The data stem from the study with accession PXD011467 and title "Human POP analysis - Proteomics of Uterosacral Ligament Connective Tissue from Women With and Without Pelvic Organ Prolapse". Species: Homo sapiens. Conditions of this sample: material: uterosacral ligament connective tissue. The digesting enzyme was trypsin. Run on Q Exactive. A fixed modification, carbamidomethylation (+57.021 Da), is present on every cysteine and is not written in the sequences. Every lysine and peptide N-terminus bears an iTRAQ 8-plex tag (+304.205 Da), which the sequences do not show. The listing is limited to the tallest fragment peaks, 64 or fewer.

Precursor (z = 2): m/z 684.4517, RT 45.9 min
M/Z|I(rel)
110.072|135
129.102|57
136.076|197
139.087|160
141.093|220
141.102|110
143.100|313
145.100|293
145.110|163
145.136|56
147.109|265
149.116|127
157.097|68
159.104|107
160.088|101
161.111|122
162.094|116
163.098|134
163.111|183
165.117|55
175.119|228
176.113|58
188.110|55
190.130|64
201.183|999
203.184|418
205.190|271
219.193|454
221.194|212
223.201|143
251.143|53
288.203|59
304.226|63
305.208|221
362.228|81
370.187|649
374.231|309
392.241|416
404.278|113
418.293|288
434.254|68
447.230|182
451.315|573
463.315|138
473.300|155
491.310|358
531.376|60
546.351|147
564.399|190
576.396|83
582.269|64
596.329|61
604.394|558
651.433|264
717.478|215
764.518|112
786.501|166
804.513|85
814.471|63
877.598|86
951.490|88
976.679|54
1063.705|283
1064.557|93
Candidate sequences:
1. SVLISLK | 90%
2. SVIISIK | 10%
Leucine and isoleucine cannot be told apart here.
Modifications: only the fixed ones; Molecular formula: C49[13C]14H114N14[15N]2O16; Theoretical neutral mass: 1366.9009 Da; Precursor error: -8.8 ppm; Cleavages seen: 6 of 6; Precursor neutral mass: 1366.889 Da; Residues the ladder does not order: none
Fragment matches (top candidate): y1+ +K at 451.315; y2+ +L at 564.399; y3+ +S at 651.433; y4+ +I at 764.518; y5+ +L at 877.598; y6+ +V at 976.679; b1+ +S at 392.241; b2+ +V at 491.310; b3+ +L at 604.394; b4+ +I at 717.478; b5+ +S at 804.513; b2-H2O+ at 473.300; b5-H2O+ at 786.501; a2+ at 463.315; a3+ at 576.396; whole tag at 305.208